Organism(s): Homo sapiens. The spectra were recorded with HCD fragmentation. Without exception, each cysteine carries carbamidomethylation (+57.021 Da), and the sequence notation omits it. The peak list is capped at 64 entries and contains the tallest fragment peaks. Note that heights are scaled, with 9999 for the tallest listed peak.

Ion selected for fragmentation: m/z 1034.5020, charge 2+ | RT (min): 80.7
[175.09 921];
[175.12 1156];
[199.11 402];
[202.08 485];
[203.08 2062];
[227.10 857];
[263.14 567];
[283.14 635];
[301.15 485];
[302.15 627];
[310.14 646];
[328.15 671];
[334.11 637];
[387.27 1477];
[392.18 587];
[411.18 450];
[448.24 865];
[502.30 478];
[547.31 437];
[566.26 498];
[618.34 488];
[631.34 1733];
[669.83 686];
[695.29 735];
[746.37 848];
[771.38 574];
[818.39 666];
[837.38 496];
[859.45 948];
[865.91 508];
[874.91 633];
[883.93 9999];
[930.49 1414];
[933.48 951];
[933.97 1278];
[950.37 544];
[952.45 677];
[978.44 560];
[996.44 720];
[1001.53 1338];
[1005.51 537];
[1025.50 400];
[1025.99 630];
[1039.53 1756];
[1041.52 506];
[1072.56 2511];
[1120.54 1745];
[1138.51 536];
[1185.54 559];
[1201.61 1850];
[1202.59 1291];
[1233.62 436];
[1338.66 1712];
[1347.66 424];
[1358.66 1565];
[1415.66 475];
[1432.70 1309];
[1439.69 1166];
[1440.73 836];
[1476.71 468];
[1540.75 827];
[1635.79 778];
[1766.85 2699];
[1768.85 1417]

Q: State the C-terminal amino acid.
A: R, arginine.

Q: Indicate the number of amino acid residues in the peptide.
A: Residues: 19.

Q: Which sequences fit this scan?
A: AMVPETTHEAAAIDEDVLR (99%)

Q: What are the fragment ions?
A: a2 (175.09) | y1 (175.12) | int PE-28 (199.11) | b2 (203.08) | int PE (227.10) | b3 (302.15) | int PET-18 (310.14) | int PET (328.15) | y3 (387.27) | y4 (502.30) | int PETTH (566.26) | y5 (631.34) | y12^2 (669.83) | y6 (746.37) | y7 (859.45) | y16-18^2 (874.91) | y16^2 (883.93) | y8 (930.49) | y17^2 (933.48) | b9-18 (978.44) | b9 (996.44) | y9 (1001.53) | prec-18^2 (1025.50) | prec-17^2 (1025.99) | y10 (1072.56) | b11 (1138.51) | y11 (1201.61) | y12 (1338.66) | y13 (1439.69) | y14 (1540.75) | y16 (1766.85)